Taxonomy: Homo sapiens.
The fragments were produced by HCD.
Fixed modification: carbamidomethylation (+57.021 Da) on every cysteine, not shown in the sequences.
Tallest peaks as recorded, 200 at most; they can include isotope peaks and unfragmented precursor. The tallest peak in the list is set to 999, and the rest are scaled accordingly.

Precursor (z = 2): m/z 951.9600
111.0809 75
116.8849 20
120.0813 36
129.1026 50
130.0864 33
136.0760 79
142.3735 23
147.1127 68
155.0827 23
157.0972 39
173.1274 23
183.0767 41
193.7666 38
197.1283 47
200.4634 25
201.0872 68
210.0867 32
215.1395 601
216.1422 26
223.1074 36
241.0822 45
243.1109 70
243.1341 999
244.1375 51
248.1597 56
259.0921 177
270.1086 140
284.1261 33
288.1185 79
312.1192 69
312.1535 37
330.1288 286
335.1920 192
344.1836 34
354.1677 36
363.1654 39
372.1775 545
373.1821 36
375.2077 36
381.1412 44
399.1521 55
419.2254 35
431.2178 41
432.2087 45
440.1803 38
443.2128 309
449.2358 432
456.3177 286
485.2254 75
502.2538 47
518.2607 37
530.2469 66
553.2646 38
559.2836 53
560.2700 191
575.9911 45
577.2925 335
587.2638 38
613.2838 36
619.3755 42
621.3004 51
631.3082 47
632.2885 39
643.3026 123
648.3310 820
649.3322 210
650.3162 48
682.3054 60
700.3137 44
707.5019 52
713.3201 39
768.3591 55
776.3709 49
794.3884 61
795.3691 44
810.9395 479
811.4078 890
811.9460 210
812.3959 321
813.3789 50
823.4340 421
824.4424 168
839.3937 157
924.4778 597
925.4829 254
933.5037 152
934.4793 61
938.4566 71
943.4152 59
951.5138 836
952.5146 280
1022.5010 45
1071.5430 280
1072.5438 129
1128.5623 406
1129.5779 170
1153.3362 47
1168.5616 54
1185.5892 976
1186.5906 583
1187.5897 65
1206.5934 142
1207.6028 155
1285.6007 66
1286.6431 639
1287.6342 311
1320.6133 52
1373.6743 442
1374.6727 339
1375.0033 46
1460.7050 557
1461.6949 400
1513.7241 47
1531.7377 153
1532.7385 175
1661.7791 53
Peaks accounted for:
147.1127,y1
248.1597,y2
335.1920,y3
449.2358,y4
577.2925,y5
648.3310,y6
924.4778,y8
1071.5430,y9
1128.5623,y10
1185.5892,y11
1286.6431,y12
1373.6743,y13
1460.7050,y14
1531.7377,y15
243.1341,b2
372.1775,b3
443.2128,b4
530.2469,b5
129.1026,y1-H2O
130.0864,y1-NH3
431.2178,y4-H2O
432.2087,y4-NH3
559.2836,y5-H2O
560.2700,y5-NH3
631.3082,y6-NH3
1168.5616,y11-NH3
1513.7241,y15-H2O
354.1677,b3-H2O
700.3137,b7-H2O
215.1395,a2
344.1836,a3
502.2538,a5
183.0767,internal-EA-H2O
201.0872,internal-EA
241.0822,internal-EE-H2O
243.1109,internal-QN
259.0921,internal-EE
270.1086,internal-EAS-H2O
288.1185,internal-EAS
312.1192,internal-EEA-H2O
330.1288,internal-EEA
363.1654,internal-YAQ
120.0813,immonium F
136.0760,immonium Y
216.1422,a2 13C
244.1375,b2 13C
373.1821,b3 13C
649.3322,y6 13C
925.4829,y8 13C
1072.5438,y9 13C
1186.5906,y11 13C
1187.5897,y11 13C2
1374.6727,y13 13C
1532.7385,y15 13C
Candidate: LEEASSTGGFLYAQNSTK
How sure: confident, 99%
Competing matches: none
PTMs: none; Chemical formula: C82H127N21O31; Calculated monoisotopic mass: 1901.9007 Da; Precursor mass error: +2.5 ppm; Share of listed intensity explained: 62%; Protein: Kv channel-interacting protein 4 (KCNIP4, Q6PIL6); Residues: 13-30; Precursor neutral mass: 1901.905 Da; Residues whose order the peaks leave open: L1-E2, L11-Y12